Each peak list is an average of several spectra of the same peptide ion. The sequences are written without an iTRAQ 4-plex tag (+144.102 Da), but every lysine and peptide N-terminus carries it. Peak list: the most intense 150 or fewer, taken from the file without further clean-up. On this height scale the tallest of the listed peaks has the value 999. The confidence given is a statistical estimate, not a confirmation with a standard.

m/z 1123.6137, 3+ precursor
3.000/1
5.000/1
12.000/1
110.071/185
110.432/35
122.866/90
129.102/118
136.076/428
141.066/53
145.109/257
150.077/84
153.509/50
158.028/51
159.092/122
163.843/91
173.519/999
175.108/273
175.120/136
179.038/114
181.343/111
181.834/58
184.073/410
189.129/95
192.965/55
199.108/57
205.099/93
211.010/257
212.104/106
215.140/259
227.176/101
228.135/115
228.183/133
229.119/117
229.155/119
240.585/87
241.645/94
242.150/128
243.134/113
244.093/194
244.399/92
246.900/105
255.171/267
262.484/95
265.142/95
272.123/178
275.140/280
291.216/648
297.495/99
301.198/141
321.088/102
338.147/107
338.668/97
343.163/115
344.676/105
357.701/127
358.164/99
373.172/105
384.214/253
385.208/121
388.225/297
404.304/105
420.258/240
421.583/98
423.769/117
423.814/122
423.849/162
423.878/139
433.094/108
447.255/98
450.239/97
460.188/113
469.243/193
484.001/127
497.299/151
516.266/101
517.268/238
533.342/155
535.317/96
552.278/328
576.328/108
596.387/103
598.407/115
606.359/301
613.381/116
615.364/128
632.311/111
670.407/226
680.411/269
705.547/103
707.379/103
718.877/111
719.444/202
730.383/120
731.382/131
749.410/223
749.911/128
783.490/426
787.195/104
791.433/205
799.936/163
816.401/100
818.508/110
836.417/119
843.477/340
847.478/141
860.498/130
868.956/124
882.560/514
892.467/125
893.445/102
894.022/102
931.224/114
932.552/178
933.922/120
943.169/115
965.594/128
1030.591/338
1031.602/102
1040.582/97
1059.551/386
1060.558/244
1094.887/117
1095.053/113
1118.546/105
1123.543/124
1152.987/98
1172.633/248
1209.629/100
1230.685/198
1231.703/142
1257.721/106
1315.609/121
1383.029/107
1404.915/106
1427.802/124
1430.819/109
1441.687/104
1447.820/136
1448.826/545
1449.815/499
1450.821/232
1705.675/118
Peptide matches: {"LQLNGLVM[Oxidation]PGSNITITEAALLSEYFLEK": "90%"}
Theoretical neutral mass: 3367.8193 Da; Matched intensity: 23%; Bonds covered: 12 of 27; Residues whose order the peaks leave open: L1-N4, M8-E17, A18-L20, S22-E23
Peaks accounted for: imm(Y) = 136.076; intact tag = 145.109; internal-EAA = 272.123; y1 = 291.216; internal-TEAA = 373.172; internal-EAAL = 385.208; y2 = 420.258; internal-PGSNI = 469.243; y3 = 533.342; b4 = 613.381; b5 = 670.407; y4 = 680.411; b6 = 783.490; y5 = 843.477; b7 = 882.560; b8-CH4SO = 965.594; y7 = 1059.551; y7 isotope = 1060.558; y8 = 1172.633; y11 = 1427.802

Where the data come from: The biological material was derived from Plasmodium falciparum. The data were collected using HCD fragmentation.